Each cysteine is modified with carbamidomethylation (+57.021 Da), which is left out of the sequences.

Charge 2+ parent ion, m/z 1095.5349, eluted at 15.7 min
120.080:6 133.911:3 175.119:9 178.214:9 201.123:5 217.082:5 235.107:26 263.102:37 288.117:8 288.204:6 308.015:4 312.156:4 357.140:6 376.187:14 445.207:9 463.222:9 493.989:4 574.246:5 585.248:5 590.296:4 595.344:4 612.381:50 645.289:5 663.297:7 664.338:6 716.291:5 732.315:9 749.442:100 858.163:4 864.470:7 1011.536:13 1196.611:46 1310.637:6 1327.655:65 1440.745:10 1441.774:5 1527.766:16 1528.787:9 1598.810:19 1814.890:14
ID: DFLSEASIMGQFDHPNIIR
Match probability: 99%
Could also be: none close
Mods: none | Molecular formula: C97H148N26O30S | Theoretical neutral mass: 2189.0575 Da | Mass error: -1.0 ppm | Matched intensity: 89% | Cleavages seen: 14 of 18 | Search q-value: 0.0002 | Measured neutral mass: 2189.055 Da
Labelled peaks: immonium F = 120.080, y1 = 175.119, internal-LS = 201.123, internal-SE = 217.082, a2 = 235.107, b2 = 263.102, internal-SEA = 288.117, y2 = 288.204, b3 = 376.187, b4-H2O = 445.207, b4 = 463.222, b5-H2O = 574.246, y10-NH3 2+ = 590.296, y5 = 612.381, b6-H2O = 645.289, b6 = 663.297, y11 2+ = 664.338, b7-H2O = 732.315, y6 = 749.442, y7 = 864.470, y8 = 1011.536, y10 = 1196.611, y11-NH3 = 1310.637, y11 = 1327.655, y12 = 1440.745, y13 = 1527.766, y14 = 1598.810, y16 = 1814.890

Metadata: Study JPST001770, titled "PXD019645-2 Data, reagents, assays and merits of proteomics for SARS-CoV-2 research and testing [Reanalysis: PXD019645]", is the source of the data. Digest: trypsin. The data come from Orbitrap Fusion Lumos.